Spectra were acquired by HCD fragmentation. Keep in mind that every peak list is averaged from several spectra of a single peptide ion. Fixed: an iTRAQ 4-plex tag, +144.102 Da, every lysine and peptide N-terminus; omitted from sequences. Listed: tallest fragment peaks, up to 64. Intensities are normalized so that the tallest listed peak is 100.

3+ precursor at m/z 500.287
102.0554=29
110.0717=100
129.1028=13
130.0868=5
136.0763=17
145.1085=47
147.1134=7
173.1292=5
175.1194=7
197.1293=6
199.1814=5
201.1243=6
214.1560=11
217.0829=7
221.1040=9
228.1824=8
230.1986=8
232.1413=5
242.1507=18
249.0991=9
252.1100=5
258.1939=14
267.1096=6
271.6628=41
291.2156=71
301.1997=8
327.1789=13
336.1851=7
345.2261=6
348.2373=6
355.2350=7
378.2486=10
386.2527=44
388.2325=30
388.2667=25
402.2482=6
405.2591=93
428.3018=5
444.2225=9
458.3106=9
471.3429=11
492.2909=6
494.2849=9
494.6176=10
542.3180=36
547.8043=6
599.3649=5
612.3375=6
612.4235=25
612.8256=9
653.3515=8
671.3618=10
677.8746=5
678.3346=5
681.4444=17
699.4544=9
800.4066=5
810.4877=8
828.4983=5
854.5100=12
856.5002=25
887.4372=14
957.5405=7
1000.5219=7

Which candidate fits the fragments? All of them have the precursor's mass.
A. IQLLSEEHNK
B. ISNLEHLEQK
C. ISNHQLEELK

Choice A, IQLLSEEHNK.

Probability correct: 99%
Labelled peaks: y1 (291.2156); y2 (405.2591); y3 (542.3180); y3++ (271.6628); y4 (671.3618); y4++ (336.1851); y5 (800.4066); y6 (887.4372); y6++ (444.2225); y7 (1000.5219); b1 (258.1939); b2 (386.2527); b4 (612.4235); b5 (699.4544); b6 (828.4983); b7 (957.5405); b8++ (547.8043); y2-NH3 (388.2325); y4-H2O (653.3515); y4-H2O++ (327.1789); y9-NH3++ (612.8256); b5-H2O (681.4444); b6-H2O (810.4877); a1 (230.1986); a3 (471.3429); p-H2O+++ (494.2849); p-NH3+++ (494.6176); LS-CO internal (173.1292); LS internal (201.1243); QL-CO internal (214.1560); SE internal (217.0829); QL internal (242.1507); EH-H2O internal (249.0991); HN internal (252.1100); EH internal (267.1096); QLL internal (355.2350); immonium E (102.0554); immonium H (110.0717); tag ion (145.1085)